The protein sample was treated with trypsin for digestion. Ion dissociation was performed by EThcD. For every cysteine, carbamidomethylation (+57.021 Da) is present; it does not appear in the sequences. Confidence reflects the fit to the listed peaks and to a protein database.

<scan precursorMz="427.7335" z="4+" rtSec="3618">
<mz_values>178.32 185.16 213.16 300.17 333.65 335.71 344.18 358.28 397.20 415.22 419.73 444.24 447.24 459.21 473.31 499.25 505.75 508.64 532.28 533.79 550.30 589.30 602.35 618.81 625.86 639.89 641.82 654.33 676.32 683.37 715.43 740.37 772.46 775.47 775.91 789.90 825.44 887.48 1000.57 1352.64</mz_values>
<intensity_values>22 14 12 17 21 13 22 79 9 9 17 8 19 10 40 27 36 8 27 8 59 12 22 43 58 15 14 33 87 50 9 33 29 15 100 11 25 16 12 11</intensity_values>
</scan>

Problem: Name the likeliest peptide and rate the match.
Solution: IVKDEIGDILHDNAR
Est. probability: 0.99

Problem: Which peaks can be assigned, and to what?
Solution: 419.73 is y7++, 505.75 is y9++, 499.25 is y13+++, 532.28 is y14+++, 344.18 is z3+, 459.21 is z4+, 618.81 is z11++, 676.32 is z12++, 740.37 is z13++, 789.90 is z14++, 213.16 is b2+, 358.28 is c3+, 473.31 is c4+, 602.35 is c5+, 715.43 is c6+, 772.46 is c7+, 887.48 is c8+, 444.24 is c8++, 1000.57 is c9+, 625.86 is c11++, 683.37 is c12++, 775.91 is c14++, 1352.64 is z12+H+, 185.16 is a2+

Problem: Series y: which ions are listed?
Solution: y7, y9, y13 and y14.